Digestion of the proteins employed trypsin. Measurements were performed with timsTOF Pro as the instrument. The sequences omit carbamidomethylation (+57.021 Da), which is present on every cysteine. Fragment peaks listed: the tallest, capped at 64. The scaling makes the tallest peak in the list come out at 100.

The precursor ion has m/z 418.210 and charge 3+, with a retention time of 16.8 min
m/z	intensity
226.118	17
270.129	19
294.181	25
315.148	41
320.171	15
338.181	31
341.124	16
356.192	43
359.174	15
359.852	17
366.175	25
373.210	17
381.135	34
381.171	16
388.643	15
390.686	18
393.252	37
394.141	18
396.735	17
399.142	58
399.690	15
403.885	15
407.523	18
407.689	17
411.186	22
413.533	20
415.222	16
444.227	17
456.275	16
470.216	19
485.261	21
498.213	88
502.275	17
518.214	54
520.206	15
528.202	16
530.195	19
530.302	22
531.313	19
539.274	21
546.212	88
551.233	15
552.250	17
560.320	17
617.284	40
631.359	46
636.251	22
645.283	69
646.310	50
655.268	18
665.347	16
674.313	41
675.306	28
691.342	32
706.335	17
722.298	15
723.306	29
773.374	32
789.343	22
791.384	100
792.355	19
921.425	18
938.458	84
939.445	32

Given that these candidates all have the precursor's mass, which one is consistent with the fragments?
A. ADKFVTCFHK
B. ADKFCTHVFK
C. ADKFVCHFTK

Result: B, ADKFCTHVFK.

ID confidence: 99%
What each peak is:
y2	294.181
y3	393.252
y4	530.302
y5	631.359
y6	791.384
y7	938.458
b6	723.306
y6-H2O	773.374
y7-NH3	921.425
b4-H2O	444.227
int(THV-H2O)	320.171
int(THV)	338.181
int(CTH-H2O)	381.135
int(CTH)	399.142
int(CTHV)	498.213
int(FCTH)	546.212